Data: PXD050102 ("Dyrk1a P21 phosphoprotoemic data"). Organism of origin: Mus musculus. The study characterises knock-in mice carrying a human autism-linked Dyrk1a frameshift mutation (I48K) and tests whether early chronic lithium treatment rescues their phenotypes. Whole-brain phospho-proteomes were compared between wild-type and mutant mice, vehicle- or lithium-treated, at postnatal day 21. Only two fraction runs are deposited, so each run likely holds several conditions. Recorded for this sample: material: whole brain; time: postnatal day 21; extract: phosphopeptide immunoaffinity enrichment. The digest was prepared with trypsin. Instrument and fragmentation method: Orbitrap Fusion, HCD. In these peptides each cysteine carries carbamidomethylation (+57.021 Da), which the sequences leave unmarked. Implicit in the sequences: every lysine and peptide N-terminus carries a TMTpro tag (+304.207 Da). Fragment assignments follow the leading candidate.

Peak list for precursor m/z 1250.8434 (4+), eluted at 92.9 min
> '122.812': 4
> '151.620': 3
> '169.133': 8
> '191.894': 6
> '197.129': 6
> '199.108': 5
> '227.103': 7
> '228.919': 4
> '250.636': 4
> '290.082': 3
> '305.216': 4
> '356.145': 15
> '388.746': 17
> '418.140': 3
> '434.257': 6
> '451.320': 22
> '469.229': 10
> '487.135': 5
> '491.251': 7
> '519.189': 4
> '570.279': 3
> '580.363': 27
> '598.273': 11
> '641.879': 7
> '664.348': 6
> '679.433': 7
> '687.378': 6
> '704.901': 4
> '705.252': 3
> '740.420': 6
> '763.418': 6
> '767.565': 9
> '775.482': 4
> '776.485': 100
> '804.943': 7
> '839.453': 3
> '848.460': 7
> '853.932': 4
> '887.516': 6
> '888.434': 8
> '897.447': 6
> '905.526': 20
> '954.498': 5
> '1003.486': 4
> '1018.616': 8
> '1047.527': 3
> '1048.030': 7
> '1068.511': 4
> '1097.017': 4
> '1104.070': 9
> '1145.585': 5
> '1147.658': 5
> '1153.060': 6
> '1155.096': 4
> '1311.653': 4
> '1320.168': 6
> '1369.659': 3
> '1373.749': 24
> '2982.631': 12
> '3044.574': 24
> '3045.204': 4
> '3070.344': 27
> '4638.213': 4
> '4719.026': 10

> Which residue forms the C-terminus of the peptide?
Lysine (K).

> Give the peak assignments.
451.320 [y1] | 580.363 [y2] | 679.433 [y3] | 776.485 [y4] | 388.746 [y4²⁺] | 905.526 [y5] | 1018.616 [y6] | 1147.658 [y7] | 1373.749 [y9] | 687.378 [y9²⁺] | 434.257 [b1] | 664.348 [b3] | 763.418 [b4] | 641.879 [b6²⁺] | 853.932 [b10²⁺] | 897.447 [b11²⁺] | 1003.486 [b13²⁺] | 1153.060 [b16²⁺] | 887.516 [y5-H2O] | 704.901 [b8-H3PO4²⁺] | 740.420 [b9-H3PO4²⁺] | 804.943 [b10-H3PO4²⁺] | 848.460 [b11-H3PO4²⁺] | 888.434 [b11-H2O²⁺] | 954.498 [b13-H3PO4²⁺] | 1047.527 [b15-H3PO4²⁺] | 1104.070 [b16-H3PO4²⁺] | 1320.168 [b20-H3PO4²⁺] | 169.133 [PV-CO internal] | 197.129 [PV internal] | 199.108 [TP internal] | 227.103 [PE internal] | 290.082 [EC internal] | 356.145 [PEE internal] | 418.140 [CEQ internal] | 469.229 [PEEL internal] | 519.189 [CEQT internal] | 598.273 [PEELE internal] | 305.216 [tag ion] | 1048.030 [b15-H3PO4²⁺ iso1]

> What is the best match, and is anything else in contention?
ETEVSKGS(ph)AESPDEGITTTEGEGECEQTPEELEPVEK, 90%; ETEVS(ph)KGSAESPDEGITTTEGEGECEQTPEELEPVEK, 5%
The fragments leave the site open.

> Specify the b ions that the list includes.
b1, b3, b4, b6, b10, b11, b13 and b16.